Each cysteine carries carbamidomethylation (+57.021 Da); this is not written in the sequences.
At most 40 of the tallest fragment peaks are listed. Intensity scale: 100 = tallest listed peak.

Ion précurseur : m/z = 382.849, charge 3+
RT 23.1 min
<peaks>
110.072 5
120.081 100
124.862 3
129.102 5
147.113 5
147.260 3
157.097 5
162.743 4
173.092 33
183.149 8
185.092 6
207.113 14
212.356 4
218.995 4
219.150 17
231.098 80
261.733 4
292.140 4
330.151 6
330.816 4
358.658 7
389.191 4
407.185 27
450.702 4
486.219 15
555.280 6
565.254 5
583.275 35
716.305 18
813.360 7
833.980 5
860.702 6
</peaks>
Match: VFSPGPHGHPD
Assignment confidence: confident
Formula: C52H71N15O15 | Matched intensity: 72% | Bonds covered: 5 of 10 | Measured neutral mass: 1145.525 Da | Residues whose order the peaks leave open: V1-F2, P6-H9, P10-D11
What each peak is: 110.072: imm. H, 120.081: imm. F, 157.097: internal-SP-CO, 185.092: internal-SP, 219.150: a2, 231.098: y2, 292.140: internal-GPH, 330.151: y6++, 358.658: y7++, 389.191: internal-PGPH, 407.185: y8++, 450.702: y9++, 583.275: internal-PGPHGH, 716.305: y7, 813.360: y8

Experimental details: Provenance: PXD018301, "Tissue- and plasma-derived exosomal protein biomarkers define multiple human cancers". The study covers Homo sapiens and Mus musculus. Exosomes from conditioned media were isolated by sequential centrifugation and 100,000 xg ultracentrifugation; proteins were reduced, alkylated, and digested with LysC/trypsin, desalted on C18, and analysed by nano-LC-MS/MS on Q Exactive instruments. Recorded for this sample: strain: AsPC-1 (pancreatic cancer cell line); material: exosomes from cell culture supernatant; extract: sequential ultracentrifugation, tryptic digest. Digestion of the proteins employed trypsin. Fragmentation method: HCD.